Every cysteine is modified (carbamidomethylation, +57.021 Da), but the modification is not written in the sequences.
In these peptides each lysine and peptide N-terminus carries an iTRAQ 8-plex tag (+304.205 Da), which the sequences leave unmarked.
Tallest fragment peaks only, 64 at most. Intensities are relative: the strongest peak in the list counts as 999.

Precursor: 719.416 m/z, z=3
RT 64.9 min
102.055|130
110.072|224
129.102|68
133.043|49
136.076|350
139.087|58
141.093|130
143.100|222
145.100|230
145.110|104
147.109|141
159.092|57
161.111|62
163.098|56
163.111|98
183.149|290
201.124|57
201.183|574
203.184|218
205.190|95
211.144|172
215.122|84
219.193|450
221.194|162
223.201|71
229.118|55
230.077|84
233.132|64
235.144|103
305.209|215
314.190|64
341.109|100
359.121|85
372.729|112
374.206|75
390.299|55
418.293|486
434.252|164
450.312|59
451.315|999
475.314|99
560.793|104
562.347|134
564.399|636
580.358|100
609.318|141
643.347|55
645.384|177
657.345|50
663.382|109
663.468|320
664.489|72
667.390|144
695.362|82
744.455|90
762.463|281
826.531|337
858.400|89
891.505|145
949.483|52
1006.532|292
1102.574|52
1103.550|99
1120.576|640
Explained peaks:
y1: 451.315
b8: 1120.576
y2: 564.399
b1: 418.293
imm. Y: 136.076
y4: 826.531
y3: 663.468
b7: 1006.532
int. PL-CO: 183.149
b5: 762.463
tag ion: 305.209
b4-H2O: 645.384
int. PL: 211.144
b6: 891.505
b3: 562.347
imm. E: 102.055
int. EDN-H2O: 341.109
b2: 475.314
b8-NH3: 1103.550
b5-H2O: 744.455
int. EDN: 359.121
int. DN: 230.077
int. PLY: 374.206
int. TV: 201.124
int. VE: 229.118
a1: 390.299
Suggested sequence: IGSTVEDNPLYVLK - 0.99
Calculated mass: 2155.2350 Da
Share of listed intensity explained: 57%
Bond coverage: 11 of 13
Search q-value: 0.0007
Protein: Mast cell carboxypeptidase A (CPA3, P15088)
Residues: 145-158
Taxon: Homo sapiens

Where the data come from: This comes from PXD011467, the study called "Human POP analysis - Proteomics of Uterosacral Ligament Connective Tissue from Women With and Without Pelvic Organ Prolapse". The origin of the sample is Homo sapiens. Sample details: material: uterosacral ligament connective tissue. The digest was prepared with trypsin. Instrument of acquisition: Q Exactive.